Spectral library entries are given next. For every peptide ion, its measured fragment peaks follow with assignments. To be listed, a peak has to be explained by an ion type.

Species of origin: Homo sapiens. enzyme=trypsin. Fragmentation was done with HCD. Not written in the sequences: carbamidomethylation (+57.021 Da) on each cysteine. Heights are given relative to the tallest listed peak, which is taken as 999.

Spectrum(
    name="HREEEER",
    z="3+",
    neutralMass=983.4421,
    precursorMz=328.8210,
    m_z=[110.072, 175.120, 112.087, 424.199, 102.056, 304.162, 84.045, 322.819, 147.588, 433.206, 341.152, 158.093, 276.631, 415.193],
    ab=[999, 658, 355, 355, 322, 300, 294, 216, 189, 148, 128, 121, 121, 117],
    label=["Imm-H", "y(1)", "Imm-R-NH3", "y(6)++", "Imm-E", "y(2)", "Imm-E-H2O", "precursor-H2O+++", "b(2)++", "y(3)", "b(5)++", "y(1)-NH3", "b(4)++", "y(3)-H2O"]
)
Est. probability: 85%

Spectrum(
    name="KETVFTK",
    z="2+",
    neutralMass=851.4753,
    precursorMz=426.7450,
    m_z=[84.082, 129.103, 120.081, 147.113, 130.087, 102.056, 84.045, 418.233, 248.161, 724.388, 72.082, 395.230, 595.345, 74.061, 240.133, 258.145, 101.108],
    ab=[999, 666, 340, 260, 173, 142, 125, 123, 95, 94, 82, 77, 75, 74, 41, 40, 35],
    label=["Imm-K-NH3", "y(1)-H2O", "Imm-F", "y(1)", "y(1)-NH3", "Imm-E", "Imm-E-H2O", "precursor-NH3++", "y(2)", "y(6)", "Imm-V", "y(3)", "y(5)", "Imm-T", "b(2)-H2O", "b(2)", "a(1)"]
)
Est. probability: 98%

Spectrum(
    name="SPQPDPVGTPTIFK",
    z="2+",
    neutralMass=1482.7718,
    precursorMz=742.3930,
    m_z=[1171.640, 959.558, 120.081, 763.438, 605.369, 185.093, 129.103, 147.113, 157.098, 294.181],
    ab=[999, 910, 704, 507, 497, 472, 430, 362, 350, 324],
    label=["y(11)", "y(9)", "Imm-F", "y(7)", "y(5)", "b(2)", "y(1)-H2O", "y(1)", "a(2)", "y(2)"]
)
Est. probability: 99%

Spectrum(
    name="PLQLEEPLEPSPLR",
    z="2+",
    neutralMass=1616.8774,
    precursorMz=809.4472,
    m_z=[908.523, 339.204, 569.342, 183.150, 1166.609, 1037.566, 1279.693, 211.145, 242.150, 452.288, 710.373, 581.331, 175.120, 1407.759, 695.376, 698.385, 1390.727, 214.155, 371.194, 259.094],
    ab=[999, 792, 602, 455, 399, 371, 359, 303, 176, 140, 129, 126, 104, 100, 95, 94, 82, 77, 61, 61],
    label=["y(8)", "b(3)", "y(5)", "a(2)", "y(10)", "y(9)", "y(11)", "b(2)", "internal LQ", "b(4)", "b(6)", "b(5)", "y(1)", "y(12)", "y(12)-H2O++", "y(6)", "y(12)-NH3", "internal LQ-CO", "internal QLE", "internal EE"]
)
Est. probability: 99%

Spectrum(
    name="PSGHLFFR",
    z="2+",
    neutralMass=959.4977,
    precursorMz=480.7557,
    m_z=[70.066, 86.097, 110.072, 175.120, 582.345, 863.455, 120.081, 360.204, 469.257, 432.231, 157.097, 776.423, 195.089, 388.715, 185.092, 112.088, 167.094, 282.119],
    ab=[999, 604, 264, 248, 206, 184, 169, 159, 156, 151, 141, 114, 98, 75, 68, 50, 47, 47],
    label=["Imm-P", "Imm-L/I", "Imm-H", "y(1)", "y(4)", "y(7)", "Imm-F", "y(5)++", "y(3)", "y(7)++", "a(2)", "y(6)", "internal GH", "y(6)++", "b(2)", "Imm-R-NH3", "internal GH-CO", "internal SGH"]
)
Est. probability: 99%